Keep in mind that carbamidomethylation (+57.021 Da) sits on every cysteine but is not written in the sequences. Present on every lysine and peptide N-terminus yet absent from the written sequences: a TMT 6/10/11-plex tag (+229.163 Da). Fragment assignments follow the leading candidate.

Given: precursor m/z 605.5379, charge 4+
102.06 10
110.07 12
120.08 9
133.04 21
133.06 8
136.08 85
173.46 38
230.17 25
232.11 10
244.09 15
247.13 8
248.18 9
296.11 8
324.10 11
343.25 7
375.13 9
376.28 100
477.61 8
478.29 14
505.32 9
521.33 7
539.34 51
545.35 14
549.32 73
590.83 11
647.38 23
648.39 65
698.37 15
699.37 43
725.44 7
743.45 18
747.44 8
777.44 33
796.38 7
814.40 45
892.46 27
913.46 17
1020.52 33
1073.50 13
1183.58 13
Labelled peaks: y1 at 376.28 | y2 at 539.34 | y3 at 699.37 | y4 at 814.40 | y5 at 913.46 | y6 at 1073.50 | b2 at 478.29 | b3 at 549.32 | b4 at 648.39 | b5 at 777.44 | b6 at 892.46 | b7 at 1020.52 | b8 at 1183.58 | y4-H2O at 796.38 | a3 at 521.33 | int(DQ) at 244.09 | int(YC-CO) at 296.11 | int(YC) at 324.10 | int(CVD) at 375.13 | Imm-E at 102.06 | Imm-F at 120.08 | Imm-C(cam) at 133.04 | Imm-Y at 136.08 | cleaved tag at 230.17
Plausible peptides:
1. FTAVEDQYYCVDCYK	very high, 99%
PTMs: only the fixed ones | Molecular formula: C103[13C]8H161N21[15N]2O33S2 | Calculated monoisotopic mass: 2418.1278 Da | Explained intensity: 78% | Bonds covered: 13 of 14 | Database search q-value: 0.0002 | From protein: Four and a half LIM domains protein 1 (FHL1, Q13642) | Location: 200-214 | Protein's organism: Homo sapiens | Order taken from the database: F1-T2

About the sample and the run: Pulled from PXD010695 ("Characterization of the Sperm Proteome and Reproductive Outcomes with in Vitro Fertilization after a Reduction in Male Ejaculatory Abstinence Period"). The biological material was derived from Homo sapiens. Conditions of this sample: material: sperm from semen; clinical group: normal. Digestion of the proteins employed trypsin. Precursors were fragmented using HCD; instrument: Orbitrap Fusion.